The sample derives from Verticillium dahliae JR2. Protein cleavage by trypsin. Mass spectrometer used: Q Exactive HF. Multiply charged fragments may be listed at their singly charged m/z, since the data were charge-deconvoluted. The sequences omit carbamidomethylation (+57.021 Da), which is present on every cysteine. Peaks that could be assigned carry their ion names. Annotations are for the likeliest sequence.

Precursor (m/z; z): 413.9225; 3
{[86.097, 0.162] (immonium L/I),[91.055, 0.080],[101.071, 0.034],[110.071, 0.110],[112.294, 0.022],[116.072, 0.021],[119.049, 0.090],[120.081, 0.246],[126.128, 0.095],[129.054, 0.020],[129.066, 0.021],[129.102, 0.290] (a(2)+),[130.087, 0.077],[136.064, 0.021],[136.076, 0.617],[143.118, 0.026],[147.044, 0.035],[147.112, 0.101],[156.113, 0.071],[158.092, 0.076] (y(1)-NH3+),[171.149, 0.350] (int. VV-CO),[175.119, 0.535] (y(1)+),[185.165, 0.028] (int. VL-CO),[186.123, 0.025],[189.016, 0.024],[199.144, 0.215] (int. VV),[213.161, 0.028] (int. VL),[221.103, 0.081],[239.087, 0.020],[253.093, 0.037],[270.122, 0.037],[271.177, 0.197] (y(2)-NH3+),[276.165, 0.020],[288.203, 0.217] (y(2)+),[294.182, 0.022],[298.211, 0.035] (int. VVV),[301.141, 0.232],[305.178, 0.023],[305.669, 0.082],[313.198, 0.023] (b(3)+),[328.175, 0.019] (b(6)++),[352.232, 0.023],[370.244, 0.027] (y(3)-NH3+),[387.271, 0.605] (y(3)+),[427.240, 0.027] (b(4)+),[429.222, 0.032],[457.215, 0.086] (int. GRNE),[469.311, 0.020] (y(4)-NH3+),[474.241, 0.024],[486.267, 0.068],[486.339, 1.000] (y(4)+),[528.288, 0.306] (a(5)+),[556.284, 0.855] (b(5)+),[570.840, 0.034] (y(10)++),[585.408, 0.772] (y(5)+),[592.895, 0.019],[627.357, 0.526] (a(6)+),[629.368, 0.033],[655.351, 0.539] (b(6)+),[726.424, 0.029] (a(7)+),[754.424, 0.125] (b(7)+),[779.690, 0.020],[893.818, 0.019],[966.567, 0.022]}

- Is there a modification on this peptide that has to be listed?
  None to report.

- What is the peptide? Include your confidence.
  VGRNEVVVVLR
Estimated probability: 99%

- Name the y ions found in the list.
  y1, y2, y3, y4, y5 and y10.